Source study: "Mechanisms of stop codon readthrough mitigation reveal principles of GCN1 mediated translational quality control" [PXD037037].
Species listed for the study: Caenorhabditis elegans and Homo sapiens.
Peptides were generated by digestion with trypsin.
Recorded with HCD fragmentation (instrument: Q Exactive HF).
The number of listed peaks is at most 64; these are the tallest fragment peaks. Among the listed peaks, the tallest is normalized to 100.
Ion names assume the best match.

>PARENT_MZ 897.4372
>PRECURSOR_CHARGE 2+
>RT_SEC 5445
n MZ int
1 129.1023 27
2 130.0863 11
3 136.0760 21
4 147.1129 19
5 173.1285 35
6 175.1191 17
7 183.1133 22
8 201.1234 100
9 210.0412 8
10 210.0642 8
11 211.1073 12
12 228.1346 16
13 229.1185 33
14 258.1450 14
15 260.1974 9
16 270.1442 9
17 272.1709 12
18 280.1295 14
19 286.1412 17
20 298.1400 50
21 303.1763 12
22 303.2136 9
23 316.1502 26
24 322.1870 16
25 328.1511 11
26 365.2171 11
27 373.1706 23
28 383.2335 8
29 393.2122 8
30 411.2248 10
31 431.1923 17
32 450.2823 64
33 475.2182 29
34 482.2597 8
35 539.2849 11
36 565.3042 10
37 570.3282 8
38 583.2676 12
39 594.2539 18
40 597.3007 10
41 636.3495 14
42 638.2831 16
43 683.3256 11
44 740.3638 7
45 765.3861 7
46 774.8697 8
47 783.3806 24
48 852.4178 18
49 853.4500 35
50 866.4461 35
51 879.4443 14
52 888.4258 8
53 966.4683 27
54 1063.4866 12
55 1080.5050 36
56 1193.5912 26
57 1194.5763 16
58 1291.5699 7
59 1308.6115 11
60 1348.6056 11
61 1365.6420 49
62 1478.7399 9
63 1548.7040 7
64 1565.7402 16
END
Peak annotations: {"147.1129": "y1 +K", "303.2136": "y2 +R", "450.2823": "y3 +F", "565.3042": "y4 +D", "636.3495": "y5 +A", "765.3861": "y6 +E", "852.4178": "y7 +S", "966.4683": "y8 +N", "1080.5050": "y9 +N", "1193.5912": "y10 +L", "597.3007": "y10 2+", "1308.6115": "y11 +D", "1365.6420": "y12 +G", "683.3256": "y12 2+", "1478.7399": "y13 +L", "1565.7402": "y14 +S", "783.3806": "y14 2+", "229.1185": "b2 +EV", "316.1502": "b3 +S", "129.1023": "y1-H2O", "130.0863": "y1-NH3", "475.2182": "y8-NH3 2+", "1063.4866": "y9-NH3", "1348.6056": "y12-NH3", "1548.7040": "y14-NH3", "774.8697": "y14-NH3 2+", "211.1073": "b2-H2O", "298.1400": "b3-H2O", "411.2248": "b4-H2O", "583.2676": "b6-H2O", "201.1234": "a2", "888.4258": "parent-H2O 2+", "228.1346": "int LN", "258.1450": "int SLG", "286.1412": "int LGD", "373.1706": "int SLGD"}
First choice: EVSLGDLNNSEADFRK
How sure: 99%
Elemental formula: C75H120N22O29
Mass error: +0.4 ppm
Bonds covered: 14 of 15
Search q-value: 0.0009
From protein: Small ribosomal subunit protein eS1 (rps-3A, P48154)
Location: 66-81
Species: Caenorhabditis elegans
Precursor neutral mass: 1792.860 Da
Termini: one end was not made by the enzyme
Residues whose order the peaks leave open: E1-V2